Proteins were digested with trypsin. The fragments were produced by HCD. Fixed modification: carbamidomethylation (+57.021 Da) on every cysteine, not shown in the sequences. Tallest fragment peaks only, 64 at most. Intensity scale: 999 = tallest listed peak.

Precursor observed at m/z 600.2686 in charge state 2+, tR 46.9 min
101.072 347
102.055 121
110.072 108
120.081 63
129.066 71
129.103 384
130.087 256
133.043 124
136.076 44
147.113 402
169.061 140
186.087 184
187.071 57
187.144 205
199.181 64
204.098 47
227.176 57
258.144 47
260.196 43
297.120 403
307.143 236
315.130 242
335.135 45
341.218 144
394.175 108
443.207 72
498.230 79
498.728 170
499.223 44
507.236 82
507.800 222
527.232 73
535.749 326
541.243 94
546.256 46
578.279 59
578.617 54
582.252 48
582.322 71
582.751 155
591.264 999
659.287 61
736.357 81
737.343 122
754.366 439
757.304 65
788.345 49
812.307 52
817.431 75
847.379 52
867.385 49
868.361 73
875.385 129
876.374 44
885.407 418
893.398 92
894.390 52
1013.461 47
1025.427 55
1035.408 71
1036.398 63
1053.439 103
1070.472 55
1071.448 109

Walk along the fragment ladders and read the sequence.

The neutral mass is 1198.523 Da for the 2+ precursor at m/z 600.2686.

y fragments, read from the C-terminus, starting with one water and one proton (19.018):
y1 147.113: +128.095 = K
y2 307.143: +160.030 = C(+57.02)
y3 394.175: +87.032 = S
y4 541.243: +147.068 = F
y6 754.366: +213.123 = possibly G + R, or N + V
y7 885.407: +131.041 = M
y8 1013.461: +128.054 = Q
Whole peptide (MH+) minus the last y ion: 186.07 = possibly W, or A + D, or E + G

b series, read from the N-terminus, starting from a proton (1.007):
b ion 187.071: +186.064 = possibly W, or A + D, or E + G
b ion 315.130: +128.059 = Q
b ion 659.287: +344.157 = residues left unassigned
b ion 893.398: +234.111 = possibly A + Y, or F + S, or H + P
How far from the last b ion to MH+ minus water? 288.12 = possibly C(+57.02) + K

Together the steps give [186.064 Da]QM[213.123 Da]FSCK, with each open stretch written as its mass.

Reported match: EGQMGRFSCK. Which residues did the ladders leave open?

The gap of 186.064 is EG, calculated 186.064.
The gap of 213.123 is GR, calculated 213.123.
Total: 1198.522 Da calculated, 1198.523 Da from the precursor.

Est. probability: 0.99
Marked peaks: imm(Q) = 101.072, a1 = 102.055, imm(F) = 120.081, y1-H2O = 129.103, y1-NH3 = 130.087, imm(C(cam)) = 133.043, y1 = 147.113, b2-H2O = 169.061, int GQ = 186.087, b2 = 187.071, b3-H2O = 297.120, y2 = 307.143, b3 = 315.130, y3 = 394.175, y7++ = 443.207, y8-H2O++ = 498.230, y8-NH3++ = 498.728, y8++ = 507.236, y9-NH3++ = 527.232, y9++ = 535.749, y4 = 541.243, prec-H2O++ = 591.264, b6 = 659.287, y6-H2O = 736.357, y6-NH3 = 737.343, y6 = 754.366, b7-H2O = 788.345, b8-H2O = 875.385, b8-NH3 = 876.374, y7 = 885.407, b8 = 893.398, y8 = 1013.461, b9-H2O = 1035.408, b9-NH3 = 1036.398